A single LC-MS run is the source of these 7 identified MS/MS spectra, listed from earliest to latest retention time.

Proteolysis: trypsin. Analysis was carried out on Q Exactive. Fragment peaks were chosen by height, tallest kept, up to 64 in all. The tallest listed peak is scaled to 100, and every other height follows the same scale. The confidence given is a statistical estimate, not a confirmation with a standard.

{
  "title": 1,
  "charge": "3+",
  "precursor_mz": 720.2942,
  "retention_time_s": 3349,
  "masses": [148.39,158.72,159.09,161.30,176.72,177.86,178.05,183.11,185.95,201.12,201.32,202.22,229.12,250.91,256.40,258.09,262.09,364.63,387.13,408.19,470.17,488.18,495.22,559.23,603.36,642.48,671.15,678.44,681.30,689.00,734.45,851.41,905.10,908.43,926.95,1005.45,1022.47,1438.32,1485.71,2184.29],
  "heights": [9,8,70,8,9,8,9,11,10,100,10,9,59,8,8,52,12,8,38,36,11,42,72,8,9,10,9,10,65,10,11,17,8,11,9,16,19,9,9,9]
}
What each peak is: y3 (408.19), y4 (495.22), y5 (681.30), y7 (851.41), y8 (908.43), y9 (1022.47), b2 (229.12), y9-NH3 (1005.45), a2 (201.12), internal-PC[Carbamidomethyl] (258.09), internal-TC[Carbamidomethyl] (262.09), internal-EPC[Carbamidomethyl] (387.13), internal-PC[Carbamidomethyl]ET (488.18), immonium W (159.09)
Candidate: VEPC[Carbamidomethyl]ETC[Carbamidomethyl]TC[Carbamidomethyl]NGGLWSC[Carbamidomethyl]TK
Est. probability: 90%
Competing matches: none close

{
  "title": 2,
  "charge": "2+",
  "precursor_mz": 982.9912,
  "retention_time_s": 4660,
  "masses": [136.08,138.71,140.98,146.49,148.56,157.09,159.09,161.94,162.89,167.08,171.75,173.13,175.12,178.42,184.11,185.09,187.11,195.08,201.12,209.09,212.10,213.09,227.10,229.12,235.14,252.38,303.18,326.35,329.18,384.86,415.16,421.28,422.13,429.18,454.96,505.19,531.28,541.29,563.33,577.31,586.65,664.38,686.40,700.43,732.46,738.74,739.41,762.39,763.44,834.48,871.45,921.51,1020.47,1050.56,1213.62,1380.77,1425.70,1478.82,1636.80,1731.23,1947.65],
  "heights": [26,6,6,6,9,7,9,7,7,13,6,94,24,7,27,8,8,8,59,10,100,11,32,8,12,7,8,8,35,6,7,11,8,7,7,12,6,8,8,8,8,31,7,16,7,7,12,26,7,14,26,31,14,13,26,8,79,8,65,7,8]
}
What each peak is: y1 (175.12), y2 (303.18), y4 (563.33), y5 (664.38), y6 (763.44), y7 (834.48), y8 (921.51), y9 (1050.56), y10 (1213.62), y12 (1425.70), y14 (1636.80), b2 (201.12), b3 (329.18), a2 (173.13), internal-PN-CO (184.11), internal-PD-CO (185.09), internal-PN (212.10), internal-PD (213.09), internal-PDYE (505.19), immonium Y (136.08)
Candidate: TVQPNPDYESAVTFLQR
Est. probability: 99%
Competing matches: none close

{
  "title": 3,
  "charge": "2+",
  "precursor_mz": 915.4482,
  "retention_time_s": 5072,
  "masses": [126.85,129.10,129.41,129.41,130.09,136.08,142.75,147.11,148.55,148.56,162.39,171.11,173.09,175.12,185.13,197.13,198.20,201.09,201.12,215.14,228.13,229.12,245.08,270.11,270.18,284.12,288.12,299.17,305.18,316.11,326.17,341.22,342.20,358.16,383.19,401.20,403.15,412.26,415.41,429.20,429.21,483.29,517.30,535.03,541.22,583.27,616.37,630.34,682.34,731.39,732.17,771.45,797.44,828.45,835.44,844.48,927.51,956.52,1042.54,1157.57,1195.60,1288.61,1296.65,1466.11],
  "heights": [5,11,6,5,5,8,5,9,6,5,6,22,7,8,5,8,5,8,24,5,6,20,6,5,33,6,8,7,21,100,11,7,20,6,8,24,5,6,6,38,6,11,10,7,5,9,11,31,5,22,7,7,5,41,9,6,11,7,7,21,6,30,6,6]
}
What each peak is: y1 (147.11), y5 (517.30), y6 (616.37), y7 (731.39), y8 (828.45), y9 (927.51), y10 (1042.54), y11 (1157.57), y12 (1288.61), b2 (201.09), b3 (316.11), b4 (429.20), y1-H2O (129.10), y1-NH3 (130.09), a2 (173.09), a3 (288.12), a4 (401.20), internal-VA (171.11), internal-VP (197.13), internal-DL-CO (201.12), internal-DL (229.12), internal-ED (245.08), internal-DLI (342.20), internal-EDL (358.16), internal-PDVA (383.19), internal-PDVAEA (583.27)
Candidate: AEDLIMDDVPDVAEAVK
Est. probability: 99%
Competing matches: none close

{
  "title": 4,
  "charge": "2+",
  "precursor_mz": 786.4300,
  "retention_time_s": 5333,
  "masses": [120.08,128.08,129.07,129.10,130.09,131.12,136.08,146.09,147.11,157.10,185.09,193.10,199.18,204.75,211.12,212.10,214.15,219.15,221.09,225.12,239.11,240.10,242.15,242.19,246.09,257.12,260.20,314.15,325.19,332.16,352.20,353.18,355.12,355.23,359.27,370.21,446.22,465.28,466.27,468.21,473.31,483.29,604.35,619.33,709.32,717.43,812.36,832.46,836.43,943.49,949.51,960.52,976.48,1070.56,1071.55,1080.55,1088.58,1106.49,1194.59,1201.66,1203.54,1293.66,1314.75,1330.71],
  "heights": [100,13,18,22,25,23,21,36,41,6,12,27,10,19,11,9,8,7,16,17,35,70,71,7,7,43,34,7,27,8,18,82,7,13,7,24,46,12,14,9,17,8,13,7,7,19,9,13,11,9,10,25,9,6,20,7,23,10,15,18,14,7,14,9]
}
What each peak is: y1 (147.11), y2 (260.20), y5 (619.33), y8 (976.48), y11 (1330.71), b2 (242.15), b3 (355.23), b4 (483.29), y1-H2O (129.10), y1-NH3 (130.09), y2-H2O (242.19), y9-H2O (1071.55), b2-NH3 (225.12), b4-H2O (465.28), b4-NH3 (466.27), a2 (214.15)
Candidate: LQIQLEDITEELK
Est. probability: 98%
Competing matches: none close
Likely co-fragmented peptide: QQLLQQDLMNVLK, charge 2, m/z 785.93; its peaks: b2 (257.12), y3 (359.27), b3 (370.21), y4 (473.31), y5 (604.35), y6 (717.43), y7 (832.46), y8 (960.52), y9 (1088.58), y10 (1201.66), y11 (1314.75)

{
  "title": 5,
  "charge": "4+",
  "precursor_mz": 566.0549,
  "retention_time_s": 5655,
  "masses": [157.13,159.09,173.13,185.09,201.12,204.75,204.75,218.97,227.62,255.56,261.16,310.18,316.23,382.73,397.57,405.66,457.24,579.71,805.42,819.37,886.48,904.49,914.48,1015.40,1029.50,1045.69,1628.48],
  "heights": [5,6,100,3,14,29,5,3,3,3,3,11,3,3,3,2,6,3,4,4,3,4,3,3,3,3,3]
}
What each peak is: y2 (310.18), y3 (457.24), y7 (914.48), y8 (1029.50), b2 (201.12), a2 (173.13), internal-IF (261.16), immonium W (159.09)
Candidate: SIETFTRAVVKDGTWIFYK
Est. probability: 90%
Competing matches: none close

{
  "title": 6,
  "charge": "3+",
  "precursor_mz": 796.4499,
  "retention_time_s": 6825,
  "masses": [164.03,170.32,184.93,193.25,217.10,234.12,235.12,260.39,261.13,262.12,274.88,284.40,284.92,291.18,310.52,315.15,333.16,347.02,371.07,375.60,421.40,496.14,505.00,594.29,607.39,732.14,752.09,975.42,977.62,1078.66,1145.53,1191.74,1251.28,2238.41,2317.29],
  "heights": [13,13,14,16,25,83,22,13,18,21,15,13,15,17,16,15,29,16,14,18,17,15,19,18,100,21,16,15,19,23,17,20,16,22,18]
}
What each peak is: y5 (607.39), y9 (977.62), y10 (1078.66), y11 (1191.74), b2 (262.12), b3 (333.16), b3-H2O (315.15), a2 (234.12), internal-PH (235.12)
Candidate: NFATNTLGTYILTSGLIPHLLK
Est. probability: 90%
Competing matches: none close

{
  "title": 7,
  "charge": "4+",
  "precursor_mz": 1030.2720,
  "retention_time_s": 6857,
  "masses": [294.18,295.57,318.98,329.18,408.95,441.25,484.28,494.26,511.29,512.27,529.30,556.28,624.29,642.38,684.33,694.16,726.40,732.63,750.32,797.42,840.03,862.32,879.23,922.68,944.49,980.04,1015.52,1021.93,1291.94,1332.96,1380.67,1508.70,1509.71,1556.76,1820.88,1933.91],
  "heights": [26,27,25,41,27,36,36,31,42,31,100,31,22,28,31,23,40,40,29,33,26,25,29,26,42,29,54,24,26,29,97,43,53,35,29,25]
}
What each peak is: y2 (294.18), y3 (441.25), y4 (556.28), y5 (684.33), y6 (797.42), y7 (944.49), y8 (1015.52), y12 (1508.70), y16 (1933.91), b5 (529.30), b6 (642.38), b5-H2O (511.29), b5-NH3 (512.27), b7-NH3 (726.40), internal-ITN (329.18), y12 M+1 (1509.71)
Candidate: SITNLLTPC[Carbamidomethyl]YSGGKPSGALGPINPTIESNYAFLQDFFK
Est. probability: 90%
Competing matches: none close